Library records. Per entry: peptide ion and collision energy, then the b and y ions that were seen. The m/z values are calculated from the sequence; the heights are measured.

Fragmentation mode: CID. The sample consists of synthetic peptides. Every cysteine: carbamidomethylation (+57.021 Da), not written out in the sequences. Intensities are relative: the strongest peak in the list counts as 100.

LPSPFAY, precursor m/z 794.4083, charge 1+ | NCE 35
497.239 [100] [y4];
613.334 [79] [b6];
681.324 [26] [y6];
584.271 [25] [y5];
542.297 [13] [b5];
400.187 [5] [y3];
298.176 [4] [b3];
253.118 [2] [y2];
395.229 [2] [b4]

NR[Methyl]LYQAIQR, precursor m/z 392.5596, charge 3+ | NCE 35
345.190 [100] [b5²⁺];
380.709 [60] [b6²⁺];
487.299 [60] [y4];
437.251 [30] [b7²⁺];
416.262 [29] [y3];
303.178 [28] [y2];
561.314 [11] [b4];
308.182 [10] [y5²⁺];
244.153 [9] [y4²⁺];
398.251 [8] [b3];
281.161 [7] [b4²⁺];
615.357 [7] [y5];
208.634 [6] [y3²⁺];
689.373 [6] [b5];
760.410 [6] [b6];
285.167 [4] [b2];
501.280 [4] [b8²⁺];
175.119 [2] [y1];
199.629 [1] [b3²⁺]

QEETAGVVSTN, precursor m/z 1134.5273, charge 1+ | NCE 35
814.394 [100] [b8];
715.326 [52] [b7];
1002.474 [38] [b10];
901.426 [24] [b9];
576.299 [12] [y6];
748.384 [12] [y8];
647.336 [11] [y7];
877.426 [11] [y9];
559.236 [8] [b5];
387.151 [6] [b3];
616.257 [6] [b6];
420.209 [4] [y4]

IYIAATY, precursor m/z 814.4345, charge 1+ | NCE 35
633.361 [100] [b6];
532.313 [67] [b5];
461.276 [23] [b4];
538.287 [14] [y5];
390.239 [13] [b3];
277.155 [10] [b2];
425.203 [9] [y4];
283.129 [3] [y2]

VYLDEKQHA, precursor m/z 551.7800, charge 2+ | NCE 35
840.421 [100] [y7];
420.714 [97] [y7²⁺];
502.246 [66] [y8²⁺];
727.337 [66] [y6];
263.139 [62] [b2];
507.256 [43] [b8²⁺];
612.310 [31] [y5];
483.267 [23] [y4];
376.223 [15] [b3];
491.250 [15] [b4];
306.659 [10] [y5²⁺];
876.446 [10] [b7];
227.114 [8] [y2];
620.293 [7] [b5];
355.172 [6] [y3];
364.172 [5] [y6²⁺];
748.388 [3] [b6];
1003.484 [2] [y8]

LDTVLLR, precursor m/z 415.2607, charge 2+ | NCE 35
601.403 [100] [y5];
401.287 [70] [y3];
229.118 [51] [b2];
500.355 [23] [y4];
288.203 [19] [y2];
330.166 [15] [b3];
175.119 [11] [y1];
716.430 [10] [y6];
429.234 [9] [b4];
542.318 [8] [b5];
301.205 [7] [y5²⁺];
655.403 [6] [b6];
358.719 [2] [y6²⁺]

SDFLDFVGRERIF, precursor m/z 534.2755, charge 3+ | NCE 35
699.880 [100] [y11²⁺];
569.804 [31] [y9²⁺];
626.346 [21] [y10²⁺];
203.066 [7] [b2];
350.135 [6] [b3];
512.290 [6] [y8²⁺];
757.394 [4] [y12²⁺];
389.222 [3] [y6²⁺];
463.219 [3] [b4];
718.370 [2] [b12²⁺];
435.271 [1] [y3];
438.756 [1] [y7²⁺];
519.256 [1] [b9²⁺]

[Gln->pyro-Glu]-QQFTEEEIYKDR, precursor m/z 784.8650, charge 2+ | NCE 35
581.304 [100] [y4];
952.473 [86] [y7];
823.431 [67] [y6];
694.388 [56] [y5];
1081.516 [47] [y8];
665.320 [42] [y10²⁺];
591.786 [34] [y9²⁺];
1394.611 [25] [b11];
1182.564 [23] [y9];
418.241 [22] [y3];
488.214 [21] [b4];
875.342 [20] [b7];
387.166 [14] [b3];
617.257 [13] [b5];
746.299 [12] [b6];
290.146 [8] [y2];
541.262 [7] [y8²⁺];
988.426 [7] [b8];
240.098 [5] [b2];
476.740 [4] [y7²⁺];
729.349 [4] [y11²⁺];
1329.632 [4] [y10];
412.219 [1] [y6²⁺];
1151.489 [1] [b9]

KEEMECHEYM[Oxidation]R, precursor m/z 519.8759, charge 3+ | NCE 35
715.263 [100] [y10²⁺];
456.179 [39] [y6²⁺];
650.741 [21] [y9²⁺];
485.218 [16] [y3];
586.220 [13] [y8²⁺];
614.260 [11] [y4];
537.205 [8] [b8²⁺];
647.271 [8] [b5];
472.684 [7] [b7²⁺];
376.163 [5] [y5²⁺];
618.737 [5] [b9²⁺];
807.301 [5] [b6];
692.254 [3] [b10²⁺];
751.319 [2] [y5]

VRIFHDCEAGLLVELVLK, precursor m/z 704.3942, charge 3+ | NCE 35
564.766 [100] [b9²⁺];
649.819 [96] [b11²⁺];
820.417 [90] [b14²⁺];
813.544 [85] [y7];
593.277 [84] [b10²⁺];
983.650 [80] [y9];
876.959 [73] [b15²⁺];
926.628 [70] [y8];
529.248 [57] [b8²⁺];
672.384 [44] [y12²⁺];
755.895 [43] [b13²⁺];
1054.687 [42] [y10];
653.388 [36] [b5];
601.392 [35] [y5];
768.415 [33] [b6];
472.349 [25] [y4];
464.727 [24] [b7²⁺];
516.329 [23] [b4];
384.711 [20] [b6²⁺];
928.446 [15] [b7];
798.427 [12] [y14²⁺];
1183.730 [12] [y11];
359.265 [11] [y3];
260.197 [10] [y2];
706.361 [8] [b12²⁺];
729.897 [8] [y13²⁺];
871.961 [7] [y15²⁺];
1006.554 [7] [y17²⁺];
327.198 [6] [b5²⁺];
492.329 [6] [y9²⁺];
527.847 [6] [y10²⁺];
983.035 [6] [b17²⁺];
369.261 [5] [b3];
1185.547 [5] [b10];
1343.760 [5] [y12];
407.276 [4] [y7²⁺];
592.368 [4] [y11²⁺];
1057.488 [4] [b8];
1298.631 [4] [b11];
463.818 [3] [y8²⁺];
1128.526 [3] [b9];
1458.787 [3] [y13];
256.177 [2] [b2];
258.668 [2] [b4²⁺];
301.200 [2] [y5²⁺];
350.734 [2] [y6²⁺];
236.678 [1] [y4²⁺];
1411.715 [1] [b12]

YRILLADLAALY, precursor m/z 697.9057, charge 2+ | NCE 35
607.369 [100] [b11²⁺];
550.827 [64] [b10²⁺];
1100.646 [46] [b10];
515.308 [17] [b9²⁺];
1029.609 [13] [b9];
616.374 [11] [y11²⁺];
295.165 [9] [y2];
730.461 [7] [b6];
1213.730 [7] [b11];
958.572 [6] [b8];
659.424 [5] [b5];
845.488 [5] [b7];
546.340 [4] [b4];
550.324 [4] [y5];
665.350 [4] [y6];
962.556 [4] [y9];
366.202 [3] [y3];
437.239 [3] [y4];
849.472 [3] [y8];
479.790 [2] [b8²⁺];
736.388 [2] [y7];
433.256 [1] [b3]